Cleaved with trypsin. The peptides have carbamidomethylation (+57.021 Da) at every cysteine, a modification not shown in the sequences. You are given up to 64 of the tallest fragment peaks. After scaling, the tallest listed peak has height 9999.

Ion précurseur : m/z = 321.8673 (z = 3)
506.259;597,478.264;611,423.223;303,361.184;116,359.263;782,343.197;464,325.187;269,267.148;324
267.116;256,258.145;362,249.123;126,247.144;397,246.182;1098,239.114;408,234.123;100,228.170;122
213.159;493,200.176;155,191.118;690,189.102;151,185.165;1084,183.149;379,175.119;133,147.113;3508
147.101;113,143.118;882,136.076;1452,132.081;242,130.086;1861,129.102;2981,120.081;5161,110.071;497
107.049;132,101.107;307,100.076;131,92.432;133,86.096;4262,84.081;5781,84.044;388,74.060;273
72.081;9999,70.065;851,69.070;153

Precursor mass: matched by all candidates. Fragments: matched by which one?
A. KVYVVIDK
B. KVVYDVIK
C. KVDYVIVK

C
Counting the matched b and y ions gives 3 for A, 4 for B and 7 for C.

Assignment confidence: confident, 99%
Peak assignments:
* 147.113 = y1+
* 74.060 = y1++
* 246.182 = y2+
* 359.263 = y3+
* 228.170 = b2+
* 343.197 = b3+
* 506.259 = b4+
* 129.102 = y1-H2O+
* 130.086 = y1-NH3+
* 325.187 = b3-H2O+
* 101.107 = a1+
* 200.176 = a2+
* 478.264 = a4+
* 185.165 = internal VI-CO
* 213.159 = internal VI
* 72.081 = immonium V
* 84.081 = immonium K-NH3
* 86.096 = immonium L/I
* 136.076 = immonium Y